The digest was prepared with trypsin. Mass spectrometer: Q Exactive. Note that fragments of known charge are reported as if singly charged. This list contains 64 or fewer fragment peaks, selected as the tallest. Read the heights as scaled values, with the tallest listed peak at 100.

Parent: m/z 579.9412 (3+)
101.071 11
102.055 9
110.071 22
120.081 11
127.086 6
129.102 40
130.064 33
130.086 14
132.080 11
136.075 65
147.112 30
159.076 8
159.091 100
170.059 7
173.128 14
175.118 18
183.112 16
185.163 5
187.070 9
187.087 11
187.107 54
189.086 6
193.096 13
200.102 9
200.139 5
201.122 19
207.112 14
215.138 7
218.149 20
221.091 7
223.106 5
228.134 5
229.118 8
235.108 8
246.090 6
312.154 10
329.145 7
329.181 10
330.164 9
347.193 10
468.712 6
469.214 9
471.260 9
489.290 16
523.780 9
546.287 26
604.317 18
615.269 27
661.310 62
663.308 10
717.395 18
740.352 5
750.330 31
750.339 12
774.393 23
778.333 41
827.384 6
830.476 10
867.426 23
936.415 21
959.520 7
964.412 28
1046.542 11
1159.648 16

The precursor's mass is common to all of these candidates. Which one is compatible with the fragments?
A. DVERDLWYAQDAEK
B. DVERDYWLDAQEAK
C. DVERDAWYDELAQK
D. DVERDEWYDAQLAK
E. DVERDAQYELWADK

Option B: DVERDYWLDAQEAK.

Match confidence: 99%
Annotation: immonium W at 159.091; immonium Y at 136.075; y6 at 661.310; a2 at 187.107; b6 at 778.333; y1-H2O at 129.102; y1 at 147.112; b7 at 964.412; b5 at 615.269; y5 at 546.287; y7 at 774.393; a7 at 936.415; y2 at 218.149; y2-NH3 at 201.122; y1-NH3 at 130.086; a6 at 750.339; immonium Q at 101.071; y3-H2O at 329.181; y3 at 347.193; immonium E at 102.055; internal DA at 187.070; y3-NH3 at 330.164; internal AQ at 200.102; internal DA-CO at 159.076; internal VE at 229.118; internal AQE at 329.145; y2-H2O at 200.139